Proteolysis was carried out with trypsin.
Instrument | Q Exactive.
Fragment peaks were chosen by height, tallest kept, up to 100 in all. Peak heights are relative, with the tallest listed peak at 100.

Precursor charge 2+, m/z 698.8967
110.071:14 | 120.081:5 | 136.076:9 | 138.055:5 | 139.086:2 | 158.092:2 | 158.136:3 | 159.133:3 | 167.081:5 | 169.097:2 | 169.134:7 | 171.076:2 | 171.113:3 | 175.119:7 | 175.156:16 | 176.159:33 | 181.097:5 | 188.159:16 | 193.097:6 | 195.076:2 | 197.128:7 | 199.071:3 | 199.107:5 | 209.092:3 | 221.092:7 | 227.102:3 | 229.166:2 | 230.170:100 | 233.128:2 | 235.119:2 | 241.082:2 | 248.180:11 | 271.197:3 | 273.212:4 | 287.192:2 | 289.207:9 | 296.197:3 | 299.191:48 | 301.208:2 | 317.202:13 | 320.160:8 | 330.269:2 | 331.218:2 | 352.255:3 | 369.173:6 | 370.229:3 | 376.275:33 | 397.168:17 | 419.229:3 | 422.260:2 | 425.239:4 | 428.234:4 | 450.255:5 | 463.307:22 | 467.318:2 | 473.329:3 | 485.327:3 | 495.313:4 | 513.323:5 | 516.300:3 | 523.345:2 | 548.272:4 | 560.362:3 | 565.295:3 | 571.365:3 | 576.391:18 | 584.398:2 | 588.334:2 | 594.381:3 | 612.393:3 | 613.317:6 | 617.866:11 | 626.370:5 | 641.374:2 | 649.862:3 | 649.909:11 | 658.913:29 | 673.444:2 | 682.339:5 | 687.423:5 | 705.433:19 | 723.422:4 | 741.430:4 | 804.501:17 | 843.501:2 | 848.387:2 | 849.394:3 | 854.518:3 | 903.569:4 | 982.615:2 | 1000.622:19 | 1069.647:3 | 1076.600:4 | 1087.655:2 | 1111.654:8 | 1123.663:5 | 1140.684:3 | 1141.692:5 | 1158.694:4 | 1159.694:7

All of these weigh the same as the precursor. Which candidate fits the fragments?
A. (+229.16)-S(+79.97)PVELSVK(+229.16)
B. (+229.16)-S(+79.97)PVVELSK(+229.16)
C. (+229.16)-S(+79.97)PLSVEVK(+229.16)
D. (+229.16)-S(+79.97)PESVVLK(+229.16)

B, (+229.16)-S(+79.97)PVVELSK(+229.16).

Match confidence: 0.99
Peak labels: 376.275 -> y1 +K(+229.16), 463.307 -> y2 +S, 576.391 -> y3 +L, 705.433 -> y4 +E, 804.501 -> y5 +V, 903.569 -> y6 +V, 1000.622 -> y7 +P, 397.168 -> b1 +(+229.16)-S(+79.97), 687.423 -> y4-H2O, 982.615 -> y7-H2O, 495.313 -> b3-H3PO4, 594.381 -> b4-H3PO4, 723.422 -> b5-H3PO4, 369.173 -> a1, 565.295 -> a3, 649.909 -> p-H3PO4++, 296.197 -> int. PVV, 425.239 -> int. PVVE, 230.170 -> whole tag